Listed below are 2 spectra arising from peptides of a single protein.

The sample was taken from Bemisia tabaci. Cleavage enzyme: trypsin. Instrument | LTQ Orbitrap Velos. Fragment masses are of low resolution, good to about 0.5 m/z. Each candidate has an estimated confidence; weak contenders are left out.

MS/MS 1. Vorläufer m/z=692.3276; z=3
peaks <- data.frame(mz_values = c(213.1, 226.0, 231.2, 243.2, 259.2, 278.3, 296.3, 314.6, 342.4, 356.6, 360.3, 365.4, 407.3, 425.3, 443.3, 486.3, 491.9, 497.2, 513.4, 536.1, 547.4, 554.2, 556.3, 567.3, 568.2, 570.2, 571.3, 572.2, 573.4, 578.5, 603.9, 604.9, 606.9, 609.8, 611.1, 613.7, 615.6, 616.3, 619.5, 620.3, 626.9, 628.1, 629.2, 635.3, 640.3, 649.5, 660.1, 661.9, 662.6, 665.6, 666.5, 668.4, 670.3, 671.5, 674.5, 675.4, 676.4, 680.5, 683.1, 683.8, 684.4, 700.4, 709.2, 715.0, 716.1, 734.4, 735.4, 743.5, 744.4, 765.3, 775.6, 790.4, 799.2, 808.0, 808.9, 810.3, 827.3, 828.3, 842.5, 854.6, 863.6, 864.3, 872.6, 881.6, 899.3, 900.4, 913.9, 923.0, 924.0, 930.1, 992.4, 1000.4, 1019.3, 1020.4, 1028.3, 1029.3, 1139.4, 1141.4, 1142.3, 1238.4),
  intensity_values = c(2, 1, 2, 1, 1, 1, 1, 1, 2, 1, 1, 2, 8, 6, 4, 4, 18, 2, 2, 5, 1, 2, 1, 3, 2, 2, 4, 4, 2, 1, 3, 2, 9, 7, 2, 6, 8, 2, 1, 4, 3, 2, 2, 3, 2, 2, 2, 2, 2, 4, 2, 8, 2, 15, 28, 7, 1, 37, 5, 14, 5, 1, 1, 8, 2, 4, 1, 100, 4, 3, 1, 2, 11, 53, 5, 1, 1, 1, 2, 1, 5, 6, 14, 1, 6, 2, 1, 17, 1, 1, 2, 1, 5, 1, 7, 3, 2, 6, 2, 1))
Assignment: ETTEEGSETEPGKVDLPEK
Estimated confidence: 0.99
Alternatives: n/a
Peak labels:
* 486.3 = y4
* 491.9 = y9^2
* 606.9 = y11^2
* 615.6 = y17^3 or b12-18^2
* 629.2 = b6-18
* 671.5 = y12^2
* 715.0 = y13^2
* 743.5 = y14^2
* 799.2 = y15-18^2
* 808.0 = y15^2
* 872.6 = y16^2
* 923.0 = y17^2

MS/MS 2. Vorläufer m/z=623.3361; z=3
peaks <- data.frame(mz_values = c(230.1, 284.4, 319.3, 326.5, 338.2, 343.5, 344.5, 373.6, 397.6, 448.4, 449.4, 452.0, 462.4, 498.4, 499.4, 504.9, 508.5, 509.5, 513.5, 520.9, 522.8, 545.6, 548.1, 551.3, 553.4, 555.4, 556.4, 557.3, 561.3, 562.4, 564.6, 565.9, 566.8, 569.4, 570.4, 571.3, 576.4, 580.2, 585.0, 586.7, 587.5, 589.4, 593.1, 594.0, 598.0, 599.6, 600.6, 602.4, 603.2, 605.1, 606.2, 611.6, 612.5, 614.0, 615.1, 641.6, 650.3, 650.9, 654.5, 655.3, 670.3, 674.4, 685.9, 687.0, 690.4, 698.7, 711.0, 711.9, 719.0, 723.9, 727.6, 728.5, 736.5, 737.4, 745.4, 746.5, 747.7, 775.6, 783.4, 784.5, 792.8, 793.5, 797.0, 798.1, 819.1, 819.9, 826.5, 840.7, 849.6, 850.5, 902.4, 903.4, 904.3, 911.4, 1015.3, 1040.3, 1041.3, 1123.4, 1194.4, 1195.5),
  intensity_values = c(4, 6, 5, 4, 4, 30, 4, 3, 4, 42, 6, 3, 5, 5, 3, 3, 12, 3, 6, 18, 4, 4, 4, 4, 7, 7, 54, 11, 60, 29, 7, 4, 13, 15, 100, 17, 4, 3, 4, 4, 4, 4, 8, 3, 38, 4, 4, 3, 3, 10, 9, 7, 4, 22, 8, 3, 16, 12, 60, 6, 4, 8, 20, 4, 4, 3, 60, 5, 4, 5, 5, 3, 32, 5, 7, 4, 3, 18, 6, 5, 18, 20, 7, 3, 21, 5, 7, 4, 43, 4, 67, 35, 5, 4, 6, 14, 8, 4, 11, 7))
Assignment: AVIITAGDSHSAALLESGR
Estimated confidence: 0.99
Alternatives: n/a
Peak labels:
* 448.4 = y4
* 449.4 = y4 M+1
* 498.4 = b5
* 520.9 = y10^2
* 561.3 = y5
* 566.8 = y17^3
* 569.4 = b6
* 598.0 = b13^2
* 650.3 = y13^2
* 654.5 = b14^2
* 674.4 = y6
* 685.9 = y14^2
* 711.0 = b15^2
* 736.5 = y15^2
* 745.4 = y7
* 746.5 = y7 M+1
* 775.6 = b16^2
* 792.8 = y16^2
* 819.1 = b17^2
* 849.6 = y17^2
* 1040.3 = y10
* 1041.3 = y10 M+1
* 1194.4 = b13
* 1195.5 = b13 M+1

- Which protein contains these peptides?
  RCC1-like domain-containing protein (BEMITA_LOCUS8059, A0A9P0G296).

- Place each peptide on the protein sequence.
  ETTEEGSETEPGKVDLPEK (122-140), AVIITAGDSHSAALLESGR (141-159).

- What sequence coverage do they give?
  They account for 38 of the protein's 435 residues (9%).